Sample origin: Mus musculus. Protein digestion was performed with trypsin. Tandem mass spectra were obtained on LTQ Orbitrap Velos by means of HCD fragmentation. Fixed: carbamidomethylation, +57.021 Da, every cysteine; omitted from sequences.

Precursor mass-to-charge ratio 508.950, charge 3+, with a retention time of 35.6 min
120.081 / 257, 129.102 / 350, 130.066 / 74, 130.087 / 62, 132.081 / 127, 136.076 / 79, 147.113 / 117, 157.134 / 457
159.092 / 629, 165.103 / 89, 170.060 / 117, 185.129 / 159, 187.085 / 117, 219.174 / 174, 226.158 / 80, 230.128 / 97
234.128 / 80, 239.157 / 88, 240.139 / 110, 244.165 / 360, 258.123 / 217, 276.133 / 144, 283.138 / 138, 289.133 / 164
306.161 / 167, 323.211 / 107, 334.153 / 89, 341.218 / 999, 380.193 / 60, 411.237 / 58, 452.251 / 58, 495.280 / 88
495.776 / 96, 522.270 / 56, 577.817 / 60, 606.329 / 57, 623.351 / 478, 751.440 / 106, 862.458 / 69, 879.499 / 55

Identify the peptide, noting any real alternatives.
LAWFQQKPGQPPK
P(correct): 99%

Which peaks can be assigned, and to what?
m/z 120.081: F immonium
m/z 129.102: y1-H2O
m/z 130.087: y1-NH3
m/z 147.113: y1
m/z 157.134: a2
m/z 159.092: W immonium
m/z 185.129: b2
m/z 230.128: int(AW-CO)
m/z 244.165: y2
m/z 258.123: int(AW)
m/z 276.133: int(FQ)
m/z 283.138: int(PGQ)
m/z 306.161: int(WF-CO)
m/z 334.153: int(WF)
m/z 341.218: y3
m/z 380.193: int(PGQP)
m/z 411.237: int(QKPG)
m/z 452.251: y4-NH3
m/z 495.776: y9-NH3++
m/z 577.817: y10++
m/z 606.329: y6-NH3
m/z 623.351: y6
m/z 751.440: y7
m/z 879.499: y8

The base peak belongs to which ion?
Ion y3 is the peak at m/z 341.218: the last 3 residues (PPK), charge 1+.

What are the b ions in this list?
b2.

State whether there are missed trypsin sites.
There are none.